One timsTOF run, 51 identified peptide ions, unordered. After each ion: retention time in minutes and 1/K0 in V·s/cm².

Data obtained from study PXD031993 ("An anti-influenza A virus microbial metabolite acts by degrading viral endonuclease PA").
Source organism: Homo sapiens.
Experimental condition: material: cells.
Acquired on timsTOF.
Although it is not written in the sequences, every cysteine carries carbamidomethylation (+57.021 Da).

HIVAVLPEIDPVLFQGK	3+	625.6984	77.4	0.947
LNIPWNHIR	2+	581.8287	43.6	0.943
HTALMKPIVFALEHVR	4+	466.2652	57.4	0.817
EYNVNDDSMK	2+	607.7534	14.2	0.931
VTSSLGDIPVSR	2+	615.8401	35.3	0.945
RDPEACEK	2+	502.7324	2.5	0.826
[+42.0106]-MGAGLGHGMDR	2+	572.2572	14.0	0.914
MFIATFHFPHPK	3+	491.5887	51.3	0.795
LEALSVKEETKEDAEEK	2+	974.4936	16.8	1.188
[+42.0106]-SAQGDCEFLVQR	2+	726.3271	44.9	1.010
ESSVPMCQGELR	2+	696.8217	25.0	0.976
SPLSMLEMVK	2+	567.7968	66.6	0.878
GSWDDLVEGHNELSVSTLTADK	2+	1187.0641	63.3	1.299
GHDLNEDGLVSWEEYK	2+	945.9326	48.1	1.149
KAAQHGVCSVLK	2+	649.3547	8.2	0.982
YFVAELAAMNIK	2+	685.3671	68.6	0.976
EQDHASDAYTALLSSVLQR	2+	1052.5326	75.2	1.222
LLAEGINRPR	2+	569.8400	18.0	0.950
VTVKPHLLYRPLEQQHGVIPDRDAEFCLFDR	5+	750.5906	53.3	1.041
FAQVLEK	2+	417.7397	21.4	0.769
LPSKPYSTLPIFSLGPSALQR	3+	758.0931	75.7	0.914
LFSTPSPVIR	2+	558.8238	44.4	0.871
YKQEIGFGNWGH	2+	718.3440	40.0	1.007
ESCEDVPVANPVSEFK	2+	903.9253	48.5	1.142
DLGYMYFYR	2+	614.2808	63.0	0.938
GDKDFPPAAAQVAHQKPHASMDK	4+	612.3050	17.3	0.904
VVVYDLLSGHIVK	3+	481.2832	61.5	0.840
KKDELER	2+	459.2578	1.9	0.805
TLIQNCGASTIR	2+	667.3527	24.6	0.967
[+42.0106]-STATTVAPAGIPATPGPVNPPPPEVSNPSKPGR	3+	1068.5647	52.9	1.183
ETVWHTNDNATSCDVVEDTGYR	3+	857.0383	36.2	0.966
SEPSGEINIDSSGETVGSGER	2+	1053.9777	30.3	1.166
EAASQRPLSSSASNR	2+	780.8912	7.2	1.037
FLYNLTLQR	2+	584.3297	56.3	0.924
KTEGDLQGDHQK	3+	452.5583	6.0	0.767
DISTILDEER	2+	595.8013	50.1	0.927
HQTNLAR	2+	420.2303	5.6	0.802
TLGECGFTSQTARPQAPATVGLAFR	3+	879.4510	53.5	1.006
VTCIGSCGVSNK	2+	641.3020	12.8	0.949
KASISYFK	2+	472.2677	17.1	0.839
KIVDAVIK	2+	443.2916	18.5	0.815
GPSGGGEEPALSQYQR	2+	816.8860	22.7	1.029
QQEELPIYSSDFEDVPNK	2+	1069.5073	56.3	1.209
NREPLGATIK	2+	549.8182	13.2	0.892
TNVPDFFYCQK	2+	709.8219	51.8	0.983
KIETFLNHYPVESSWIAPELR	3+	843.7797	66.4	0.985
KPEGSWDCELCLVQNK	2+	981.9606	43.1	1.152
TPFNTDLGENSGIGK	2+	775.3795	39.2	1.032
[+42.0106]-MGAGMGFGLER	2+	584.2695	46.8	0.902
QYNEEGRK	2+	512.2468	2.9	0.842
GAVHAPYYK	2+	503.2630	11.8	0.875